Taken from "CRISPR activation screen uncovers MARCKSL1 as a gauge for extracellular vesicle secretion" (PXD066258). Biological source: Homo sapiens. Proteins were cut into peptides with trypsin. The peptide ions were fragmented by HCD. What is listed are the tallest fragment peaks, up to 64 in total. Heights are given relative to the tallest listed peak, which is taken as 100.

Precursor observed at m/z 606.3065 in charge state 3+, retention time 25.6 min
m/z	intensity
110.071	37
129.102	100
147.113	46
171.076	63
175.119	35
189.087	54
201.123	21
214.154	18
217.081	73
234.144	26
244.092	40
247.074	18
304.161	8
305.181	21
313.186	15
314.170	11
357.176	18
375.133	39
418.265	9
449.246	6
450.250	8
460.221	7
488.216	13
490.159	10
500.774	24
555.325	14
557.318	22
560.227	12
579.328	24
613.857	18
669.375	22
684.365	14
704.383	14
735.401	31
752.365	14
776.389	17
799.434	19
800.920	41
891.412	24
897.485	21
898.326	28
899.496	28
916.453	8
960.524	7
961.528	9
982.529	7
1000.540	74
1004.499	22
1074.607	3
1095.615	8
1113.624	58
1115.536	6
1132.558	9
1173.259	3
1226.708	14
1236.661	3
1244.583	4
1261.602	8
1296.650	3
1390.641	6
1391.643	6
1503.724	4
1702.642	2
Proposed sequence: TDMDQIITSKEHLASK, probability 99%
Modified residues: none
Precursor error: -3.3 ppm
Explained intensity: 68%
Cleavages seen: 12 of 15
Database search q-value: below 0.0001
Source protein: Protein Niban 2 (NIBAN2, Q96TA1)
Location: 307-322
Explained peaks:
* 110.07 = imm. H
* 129.10 = y(1)-H2O
* 147.11 = y(1)
* 189.09 = a(2)
* 201.12 = y(4)-NH3²⁺
* 217.08 = b(2)
* 234.14 = y(2)
* 244.09 = internal DQ
* 247.07 = internal DM
* 305.18 = y(3)
* 357.18 = internal DQI
* 375.13 = internal MDQ
* 418.27 = y(4)
* 450.25 = y(8)²⁺
* 488.22 = internal MDQI
* 490.16 = internal DMDQ
* 500.77 = y(9)²⁺
* 555.33 = y(5)
* 557.32 = y(10)²⁺
* 613.86 = y(11)²⁺
* 669.38 = y(12)-NH3²⁺
* 684.37 = y(6)
* 735.40 = y(13)²⁺
* 800.92 = y(14)²⁺
* 899.50 = y(8)
* 982.53 = y(9)-H2O
* 1000.54 = y(9)
* 1095.62 = y(10)-H2O
* 1113.62 = y(10)
* 1115.54 = b(10)-H2O
* 1226.71 = y(11)
* 1244.58 = b(11)-H2O